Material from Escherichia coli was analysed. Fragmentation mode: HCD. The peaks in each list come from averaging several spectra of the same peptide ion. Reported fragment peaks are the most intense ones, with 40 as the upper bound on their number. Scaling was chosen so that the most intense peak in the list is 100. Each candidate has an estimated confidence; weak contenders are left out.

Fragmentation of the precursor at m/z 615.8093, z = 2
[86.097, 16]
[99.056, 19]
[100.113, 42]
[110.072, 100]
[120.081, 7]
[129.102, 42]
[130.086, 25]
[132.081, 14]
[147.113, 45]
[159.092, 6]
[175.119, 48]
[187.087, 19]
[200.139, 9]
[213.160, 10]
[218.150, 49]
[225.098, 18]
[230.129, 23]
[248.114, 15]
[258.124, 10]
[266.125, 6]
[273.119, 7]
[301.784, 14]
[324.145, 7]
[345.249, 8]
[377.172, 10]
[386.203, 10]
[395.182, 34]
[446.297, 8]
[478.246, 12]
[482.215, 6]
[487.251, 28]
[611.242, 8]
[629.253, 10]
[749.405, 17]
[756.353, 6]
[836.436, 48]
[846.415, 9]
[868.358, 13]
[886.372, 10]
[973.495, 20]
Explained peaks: imm(L/I) at 86.097 | imm(H) at 110.072 | y1-H2O at 129.102 | y1-NH3 at 130.086 | y1 at 147.113 | imm(W) at 159.092 | y2-H2O at 200.139 | y2 at 218.150 | int HS at 225.098 | a2 at 230.129 | b2 at 258.124 | int WH at 324.145 | y3 at 345.249 | b3-H2O at 377.172 | b3 at 395.182 | y4 at 446.297 | y9-H2O++ at 478.246 | b4 at 482.215 | y9++ at 487.251 | y7 at 749.405 | y8 at 836.436 | b8-H2O at 868.358 | b8 at 886.372 | y9 at 973.495
Proposed sequence: AWHSSSETI[Methyl]AK (high, 99%)
Modified residues: methylation on I9
Formula: C54H83N15O18
Calculated monoisotopic mass: 1229.6041 Da
From protein: Alkyl hydroperoxide reductase C (ahpC, P0AE08)
Taxon: Escherichia coli
Residues whose order the peaks leave open: A1-W2, S5-E7